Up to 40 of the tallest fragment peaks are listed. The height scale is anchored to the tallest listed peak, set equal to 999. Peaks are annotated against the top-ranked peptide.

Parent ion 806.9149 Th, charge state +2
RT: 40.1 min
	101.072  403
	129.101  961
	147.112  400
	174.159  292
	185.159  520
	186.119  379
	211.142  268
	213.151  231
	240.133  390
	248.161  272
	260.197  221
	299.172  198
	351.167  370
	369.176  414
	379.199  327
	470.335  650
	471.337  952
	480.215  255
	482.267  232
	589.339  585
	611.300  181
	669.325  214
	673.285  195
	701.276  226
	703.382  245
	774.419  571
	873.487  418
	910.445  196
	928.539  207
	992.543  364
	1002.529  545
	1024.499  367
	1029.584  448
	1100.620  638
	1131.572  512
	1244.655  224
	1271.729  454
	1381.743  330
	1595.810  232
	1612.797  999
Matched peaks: y1+ 147.112, y2+ 248.161, y3+ 379.199, y5+ 589.339, y6+ 703.382, y7+ 774.419, y8+ 873.487, y9+ 1002.529, y10+ 1131.572, y11+ 1244.655, b2+ 240.133, b3+ 369.176, b4+ 482.267, b5+ 611.300, b8+ 910.445, b9+ 1024.499, y1-H2O+ 129.101, b3-H2O+ 351.167, immonium Q 101.072
Best candidate: (pyro)-QKELEEVANPIMTK, probability 99%
PTMs: cyclisation to pyroglutamate on the N-terminus; Formula: C70H117N17O24S; Calculated mass: 1611.8178 Da; Error: -1.6 ppm; Intensity explained: 48%; Cleavages seen: 11 of 13; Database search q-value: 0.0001; Stretches of unproven order: Q1-K2, P10-I11

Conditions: Digestion: trypsin.